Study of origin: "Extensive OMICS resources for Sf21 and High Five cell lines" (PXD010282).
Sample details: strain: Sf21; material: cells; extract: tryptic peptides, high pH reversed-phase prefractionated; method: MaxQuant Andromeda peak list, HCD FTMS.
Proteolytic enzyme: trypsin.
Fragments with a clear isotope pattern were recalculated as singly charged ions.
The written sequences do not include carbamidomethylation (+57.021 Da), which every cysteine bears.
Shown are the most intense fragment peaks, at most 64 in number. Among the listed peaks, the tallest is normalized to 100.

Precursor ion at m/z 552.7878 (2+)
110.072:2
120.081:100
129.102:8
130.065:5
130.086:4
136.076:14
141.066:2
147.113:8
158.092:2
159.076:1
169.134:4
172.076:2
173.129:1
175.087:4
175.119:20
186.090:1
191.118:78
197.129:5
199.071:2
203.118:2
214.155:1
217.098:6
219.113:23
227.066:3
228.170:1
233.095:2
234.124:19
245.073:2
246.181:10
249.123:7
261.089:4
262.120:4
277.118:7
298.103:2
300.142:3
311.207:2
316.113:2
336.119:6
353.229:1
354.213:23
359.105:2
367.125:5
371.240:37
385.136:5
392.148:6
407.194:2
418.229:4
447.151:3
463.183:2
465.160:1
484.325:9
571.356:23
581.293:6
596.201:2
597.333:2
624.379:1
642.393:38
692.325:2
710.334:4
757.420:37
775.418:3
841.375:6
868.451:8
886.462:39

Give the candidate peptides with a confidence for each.
AFEDASIPVR (near certain)

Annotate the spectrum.
y1 +R 175.119
y3 +PV 371.240
y4 +I 484.325
y5 +S 571.356
y6 +A 642.393
y7 +D 757.420
y8 +E 886.462
b2 +AF 219.113
b4 +ED 463.183
y1-NH3 158.092
y3-H2O 353.229
y3-NH3 354.213
y6-H2O 624.379
y8-H2O 868.451
a2 191.118
int. AS-H2O 141.066
int. AS 159.076
int. PV-CO 169.134
int. PV 197.129
int. FE-CO 249.123
int. FE 277.118
int. EDA-H2O 298.103
int. EDA 316.113
int. FED 392.148
imm(F) 120.081

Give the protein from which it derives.
Chromatin complexes subunit BAP18-like (LOC118279137, A0A2H1V4Z7, Spodoptera frugiperda), residues 83 to 92.